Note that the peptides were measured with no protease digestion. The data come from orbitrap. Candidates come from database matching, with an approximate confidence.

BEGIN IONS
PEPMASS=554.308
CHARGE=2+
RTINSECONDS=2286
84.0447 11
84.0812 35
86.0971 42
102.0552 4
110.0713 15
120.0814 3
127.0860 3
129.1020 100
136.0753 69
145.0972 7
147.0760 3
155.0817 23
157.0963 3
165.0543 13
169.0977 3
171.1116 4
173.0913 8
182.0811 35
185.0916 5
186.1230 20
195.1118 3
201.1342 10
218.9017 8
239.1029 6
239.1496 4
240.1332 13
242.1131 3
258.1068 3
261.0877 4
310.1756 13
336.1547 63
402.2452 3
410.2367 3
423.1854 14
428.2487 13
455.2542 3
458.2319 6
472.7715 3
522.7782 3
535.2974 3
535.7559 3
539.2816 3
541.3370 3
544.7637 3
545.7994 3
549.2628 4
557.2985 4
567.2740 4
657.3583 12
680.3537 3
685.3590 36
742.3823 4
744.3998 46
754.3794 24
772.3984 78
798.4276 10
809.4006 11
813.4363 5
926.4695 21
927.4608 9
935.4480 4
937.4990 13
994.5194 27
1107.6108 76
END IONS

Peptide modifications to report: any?
No modifications to list.

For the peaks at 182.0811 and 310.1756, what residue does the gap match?
Here the gap is 128.0945, a match for lysine (K) with its residue mass of 128.0950.

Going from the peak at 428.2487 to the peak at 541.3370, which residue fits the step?
Peak-to-peak difference 113.0883; matches leucine or isoleucine (L/I), residue mass 113.0841.

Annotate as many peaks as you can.
182.0811 [y1]; 310.1756 [y2]; 567.2740 [y4]; 680.3537 [y5]; 809.4006 [y6]; 937.4990 [y7]; 994.5194 [y8]; 171.1116 [b2]; 428.2487 [b4]; 541.3370 [b5]; 798.4276 [b7]; 549.2628 [y4-H2O]; 410.2367 [b4-H2O]; 455.2542 [b8-NH3²⁺]; 545.7994 [precursor-NH3²⁺]; 84.0447 [immonium E-H2O]; 84.0812 [immonium K-NH3]; 86.0971 [immonium L/I]; 102.0552 [immonium E]; 136.0753 [immonium Y]

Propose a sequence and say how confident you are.
LGKEIEQKY [very strong]

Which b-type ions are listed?
b2, b4, b5 and b7.

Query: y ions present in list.
y1, y2, y4, y5, y6, y7 and y8.

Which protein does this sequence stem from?
Eukaryotic translation initiation factor 5A-1 (EIF5A, P63241), residues 119 to 127 (other genes whose proteins hold it: 1).

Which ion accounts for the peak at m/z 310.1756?
m/z 310.1756 represents y2, namely the last 2 residues (KY), charge 1+.